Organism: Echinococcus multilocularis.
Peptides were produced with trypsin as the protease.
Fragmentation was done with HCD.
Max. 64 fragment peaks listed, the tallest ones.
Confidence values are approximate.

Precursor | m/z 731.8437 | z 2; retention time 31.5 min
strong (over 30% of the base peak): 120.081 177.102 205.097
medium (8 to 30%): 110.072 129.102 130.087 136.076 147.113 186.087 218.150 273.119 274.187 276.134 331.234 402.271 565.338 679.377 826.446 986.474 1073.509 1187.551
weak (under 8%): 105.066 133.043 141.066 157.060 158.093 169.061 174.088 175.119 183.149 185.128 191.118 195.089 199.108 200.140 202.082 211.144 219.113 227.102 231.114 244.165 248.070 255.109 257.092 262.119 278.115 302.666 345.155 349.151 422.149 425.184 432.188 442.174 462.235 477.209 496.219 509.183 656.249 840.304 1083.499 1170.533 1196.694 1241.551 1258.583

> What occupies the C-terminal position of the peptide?
Residue: lysine (K).

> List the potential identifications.
1. GFANSC[+57.0215]FNYALAK: confident

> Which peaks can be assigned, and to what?
120.081 Imm-F, 129.102 y1-H2O, 130.087 y1-NH3, 133.043 Imm-C(cam), 136.076 Imm-Y, 147.113 y1, 158.093 int AN-CO, 174.088 int NS-CO, 177.102 a2, 185.128 int AL, 186.087 int AN, 191.118 int FA-CO, 200.140 y2-H2O, 202.082 int NS, 205.097 b2, 218.150 y2, 219.113 int FA, 248.070 int SC[+57.0215], 255.109 int ANS-H2O, 262.119 int FN, 273.119 int ANS, 276.134 b3, 278.115 int NY, 331.234 y3, 349.151 int NYA, 402.271 y4, 422.149 int C[+57.0215]FN, 425.184 int FNY, 462.235 int NYAL, 477.209 b5, 496.219 int FNYA, 509.183 int NSC[+57.0215]F, 565.338 y5, 679.377 y6, 826.446 y7, 986.474 y8, 1073.509 y9, 1170.533 y10-NH3, 1187.551 y10, 1241.551 y11-NH3, 1258.583 y11

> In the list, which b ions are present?
b2, b3 and b5.